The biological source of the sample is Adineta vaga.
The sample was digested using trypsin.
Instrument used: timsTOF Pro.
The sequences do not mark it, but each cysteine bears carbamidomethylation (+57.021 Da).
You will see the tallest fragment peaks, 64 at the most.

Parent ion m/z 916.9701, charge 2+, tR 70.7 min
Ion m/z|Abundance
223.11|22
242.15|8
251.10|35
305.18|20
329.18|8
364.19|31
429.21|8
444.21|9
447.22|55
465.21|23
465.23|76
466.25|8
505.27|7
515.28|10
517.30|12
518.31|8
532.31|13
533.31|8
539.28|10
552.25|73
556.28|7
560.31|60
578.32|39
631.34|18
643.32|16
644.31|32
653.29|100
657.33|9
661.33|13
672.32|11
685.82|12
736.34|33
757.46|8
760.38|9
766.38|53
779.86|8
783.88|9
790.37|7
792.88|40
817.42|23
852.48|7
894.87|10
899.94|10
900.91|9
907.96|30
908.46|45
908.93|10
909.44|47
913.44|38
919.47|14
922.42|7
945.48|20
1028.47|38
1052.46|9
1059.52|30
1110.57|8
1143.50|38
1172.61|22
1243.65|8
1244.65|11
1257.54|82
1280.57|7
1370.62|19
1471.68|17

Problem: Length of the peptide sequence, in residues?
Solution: Peptide length = 15 residues.

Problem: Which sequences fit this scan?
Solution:
  QLSFNALNQWNEQIK (99%)

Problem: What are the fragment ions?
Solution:
908.46 → parent-17^2+
644.31 → b6-17
907.96 → parent-18^2+
1059.52 → y8
817.42 → y6
1172.61 → y9
945.48 → y7
631.34 → y5
643.32 → b6-18
661.33 → b6
517.30 → y4
1244.65 → y10 iso1
242.15 → b2
329.18 → b3
1243.65 → y10
Probably mixed in: SYITLNDDFLTSCTGK (2+, m/z 917.93): b2 251.10, y3 305.18, b3 364.19, y4 465.21, b4 465.23, y5 552.25, b5 578.32, y6 653.29, y7 766.38, y8 913.44, b8 922.42, y9 1028.47, y10 1143.50, y11 1257.54, y12 1370.62, y13 1471.68